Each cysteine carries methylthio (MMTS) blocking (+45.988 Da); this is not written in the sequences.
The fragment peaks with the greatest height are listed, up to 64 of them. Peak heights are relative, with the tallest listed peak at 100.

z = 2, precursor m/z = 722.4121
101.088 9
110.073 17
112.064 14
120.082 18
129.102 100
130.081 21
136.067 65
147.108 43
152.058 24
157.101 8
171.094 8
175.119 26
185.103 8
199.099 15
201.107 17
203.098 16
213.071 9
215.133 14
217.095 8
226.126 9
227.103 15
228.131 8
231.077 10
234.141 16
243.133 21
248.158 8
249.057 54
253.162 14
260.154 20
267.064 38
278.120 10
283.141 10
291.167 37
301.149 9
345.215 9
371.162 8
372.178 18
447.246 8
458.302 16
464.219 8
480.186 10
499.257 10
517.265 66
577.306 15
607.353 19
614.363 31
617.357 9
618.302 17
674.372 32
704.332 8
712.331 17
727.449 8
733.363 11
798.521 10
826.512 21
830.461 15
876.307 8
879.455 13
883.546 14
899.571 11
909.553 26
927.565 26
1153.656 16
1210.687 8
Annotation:
y1-H2O+	129.102
y5+	517.265
y3+	291.167
b5+	614.363
b8-H2O+	909.553
b8+	927.565
b7+	826.512
y6+	618.302
y2+	234.141
b10+	1153.656
y8+	830.461
b2-NH3+	253.162
a8+	899.571
a7+	798.521
y5-H2O+	499.257
y6-NH3++	301.149
b11+	1210.687
b6+	727.449
Matches:
* IRKTDLVTPEGSK, probability 99%
Modifications: none
Theoretical neutral mass: 1442.8093 Da
Error: +0.2 ppm
Matched intensity: 37%
Cleavages seen: 6 of 12
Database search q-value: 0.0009
Neutral mass: 1442.810 Da

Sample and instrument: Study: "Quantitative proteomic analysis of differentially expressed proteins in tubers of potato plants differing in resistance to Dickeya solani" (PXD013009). The biological material was derived from Solanum tuberosum. The study compares tuber proteomes of potato cultivars and diploid Solanum hybrid clones that are highly resistant or susceptible to the soft-rot bacterium Dickeya solani. Tubers were wounded and inoculated with bacteria, mock-inoculated with water, or left intact, and sampled 8 hours later for label-free proteomics. Sample details: material: tuber tissue. Protein cleavage by trypsin. Instrument = Q Exactive.